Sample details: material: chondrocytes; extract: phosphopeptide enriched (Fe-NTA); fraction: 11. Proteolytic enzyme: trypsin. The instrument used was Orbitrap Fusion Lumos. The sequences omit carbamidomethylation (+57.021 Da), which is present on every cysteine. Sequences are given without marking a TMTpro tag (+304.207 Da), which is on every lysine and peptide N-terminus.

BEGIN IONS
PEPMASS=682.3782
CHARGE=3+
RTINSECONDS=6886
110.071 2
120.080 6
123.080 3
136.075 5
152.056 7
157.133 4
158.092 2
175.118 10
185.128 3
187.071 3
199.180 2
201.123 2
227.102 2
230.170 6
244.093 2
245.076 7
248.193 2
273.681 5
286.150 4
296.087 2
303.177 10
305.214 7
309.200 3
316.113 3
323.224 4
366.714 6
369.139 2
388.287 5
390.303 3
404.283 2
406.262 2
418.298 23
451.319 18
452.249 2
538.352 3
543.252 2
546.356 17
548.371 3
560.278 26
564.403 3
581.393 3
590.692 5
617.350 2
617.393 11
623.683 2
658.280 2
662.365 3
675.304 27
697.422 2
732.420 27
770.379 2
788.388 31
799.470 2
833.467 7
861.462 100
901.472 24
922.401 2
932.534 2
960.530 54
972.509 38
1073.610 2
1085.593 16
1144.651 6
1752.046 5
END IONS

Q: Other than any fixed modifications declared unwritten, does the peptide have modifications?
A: Modifications to report: none.

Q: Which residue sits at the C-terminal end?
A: That is arginine (R).

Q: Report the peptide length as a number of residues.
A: Peptide length = 15 residues.

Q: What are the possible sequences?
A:
1) IQADEVIAILDQEQR: 99%

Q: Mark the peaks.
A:
int(IA-CO) 157.133
y1-NH3 158.092
y1 175.118
int(IA) 185.128
int(AD) 187.071
int(DQ) 244.093
int(DE) 245.076
y2-NH3 286.150
y2 303.177
tag ion 305.214
int(ADE) 316.113
a1 390.303
b1 418.298
y4-NH3 543.252
b2 546.356
y4 560.278
b3 617.393
y5-NH3 658.280
y5 675.304
b4 732.420
y6-H2O 770.379
y6 788.388
a5 833.467
b5 861.462
y7 901.472
a6 932.534
b6 960.530
y8 972.509
b7 1073.610
y9 1085.593
b8 1144.651

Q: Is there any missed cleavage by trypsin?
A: None present.

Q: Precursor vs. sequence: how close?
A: Using the theoretical m/z of 682.3781, one obtains an error of +0.1 ppm.